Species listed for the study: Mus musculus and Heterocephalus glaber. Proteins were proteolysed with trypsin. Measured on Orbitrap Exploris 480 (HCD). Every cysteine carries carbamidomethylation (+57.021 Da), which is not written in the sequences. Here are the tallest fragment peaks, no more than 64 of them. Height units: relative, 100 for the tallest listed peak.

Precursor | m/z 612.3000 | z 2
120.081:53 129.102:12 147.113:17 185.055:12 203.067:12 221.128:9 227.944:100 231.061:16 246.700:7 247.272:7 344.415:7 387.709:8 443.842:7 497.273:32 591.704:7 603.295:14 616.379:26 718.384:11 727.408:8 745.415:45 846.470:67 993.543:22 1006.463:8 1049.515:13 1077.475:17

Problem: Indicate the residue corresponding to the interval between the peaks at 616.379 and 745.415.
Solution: Delta = 129.036; match: glutamate (E) (residue mass 129.043).

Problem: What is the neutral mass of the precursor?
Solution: 1222.585 Da; that is (m/z − 1.00728) times 2.

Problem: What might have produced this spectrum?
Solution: DDFTEERLAK (firm)

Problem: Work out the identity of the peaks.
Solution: imm(F) at 120.081, y(1)-H2O at 129.102, y(1) at 147.113, a(2) at 203.067, b(2) at 231.061, y(8)^2+ at 497.273, precursor-H2O^2+ at 603.295, y(5) at 616.379, y(6)-H2O at 727.408, y(6) at 745.415, y(7) at 846.470, y(8) at 993.543, b(9) at 1077.475